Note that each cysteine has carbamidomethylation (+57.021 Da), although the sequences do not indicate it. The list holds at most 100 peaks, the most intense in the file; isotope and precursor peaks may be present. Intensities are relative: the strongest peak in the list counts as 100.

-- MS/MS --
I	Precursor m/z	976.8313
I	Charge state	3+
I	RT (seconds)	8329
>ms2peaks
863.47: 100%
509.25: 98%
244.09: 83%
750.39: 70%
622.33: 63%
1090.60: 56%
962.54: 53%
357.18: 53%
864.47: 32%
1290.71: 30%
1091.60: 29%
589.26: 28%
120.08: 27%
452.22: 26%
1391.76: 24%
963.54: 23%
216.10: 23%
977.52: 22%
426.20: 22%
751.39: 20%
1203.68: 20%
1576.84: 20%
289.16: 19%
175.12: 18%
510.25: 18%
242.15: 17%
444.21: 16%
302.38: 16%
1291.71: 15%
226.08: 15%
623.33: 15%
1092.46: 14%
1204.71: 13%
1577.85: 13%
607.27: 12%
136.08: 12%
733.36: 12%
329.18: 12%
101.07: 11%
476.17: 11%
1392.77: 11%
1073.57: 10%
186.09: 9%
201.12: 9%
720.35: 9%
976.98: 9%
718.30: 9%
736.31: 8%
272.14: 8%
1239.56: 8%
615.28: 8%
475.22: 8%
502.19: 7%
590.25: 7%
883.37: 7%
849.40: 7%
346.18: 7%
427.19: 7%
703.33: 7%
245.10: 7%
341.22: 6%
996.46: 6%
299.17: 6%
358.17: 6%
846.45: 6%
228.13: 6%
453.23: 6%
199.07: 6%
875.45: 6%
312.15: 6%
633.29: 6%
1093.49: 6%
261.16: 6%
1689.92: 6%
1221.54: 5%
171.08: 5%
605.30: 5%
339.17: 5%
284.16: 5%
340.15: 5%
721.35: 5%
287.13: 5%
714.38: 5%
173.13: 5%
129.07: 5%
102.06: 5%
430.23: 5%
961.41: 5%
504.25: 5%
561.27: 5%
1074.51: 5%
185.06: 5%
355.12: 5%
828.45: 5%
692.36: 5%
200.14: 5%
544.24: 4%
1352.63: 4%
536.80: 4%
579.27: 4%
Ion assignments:
863.47  y7
509.25  y4
244.09  b2
750.39  y6
622.33  y5
1090.60  y9
962.54  y8
357.18  b3
864.47  y7 13C
1290.71  y11
1091.60  y9 13C
589.26  b5-H2O
120.08  immonium F
452.22  y3
1391.76  y12
963.54  y8 13C
216.10  a2
426.20  b4-H2O
751.39  y6 13C
1203.68  y10
1576.84  y14
289.16  y2
175.12  y1
510.25  y4 13C
242.15  int(LQ)
444.21  b4
1291.71  y11 13C
226.08  b2-H2O
623.33  y5 13C
1577.85  y14 13C
607.27  b5
136.08  immonium Y
733.36  y6-NH3
329.18  a3
101.07  immonium Q
1392.77  y12 13C
1073.57  y9-NH3
186.09  int(GQ)
201.12  int(IS)
720.35  b6
272.14  y2-NH3
1239.56  b11
849.40  b7
703.33  b6-NH3
245.10  b2 13C
341.22  int(LQV)
299.17  int(LGQ)
358.17  b3 13C
846.45  y7-NH3
228.13  int(QV)
453.23  y3 13C
261.16  int(FL)
1689.92  y15
1221.54  b11-H2O
605.30  y5-NH3
339.17  b3-H2O
340.15  b3-NH3
721.35  b6 13C
287.13  int(GQT)
173.13  int(IS-CO)
129.07  int(GA)
102.06  immonium E
430.23  int(QTSL)
692.36  a6
200.14  int(QV-CO)
1352.63  b12
579.27  a5
Proposed peptide: NEISYIEDGAFLGQTSLQVLQLGYNR
Estimated confidence: very high
PTMs: none
Calculated mass: 2927.4665 Da
Explained intensity: 84%
Backbone bonds with an ion: 20 of 25
Neutral mass: 2927.472 Da
Order not fixed by the main ion series: N1-E2, D8-F11, G13-Q14

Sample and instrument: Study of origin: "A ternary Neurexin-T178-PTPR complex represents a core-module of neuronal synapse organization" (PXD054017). Species in the dataset: Mus musculus and Rattus norvegicus. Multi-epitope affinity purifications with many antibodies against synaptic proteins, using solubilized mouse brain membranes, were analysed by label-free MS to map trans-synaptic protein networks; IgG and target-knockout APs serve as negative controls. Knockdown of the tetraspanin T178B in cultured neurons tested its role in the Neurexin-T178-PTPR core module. Sample details: material: brain membrane fraction; treatment: none (input membranes); method: Q Exactive HF-X, HCD top25. The protein sample was treated with trypsin for digestion. Fragmentation: HCD.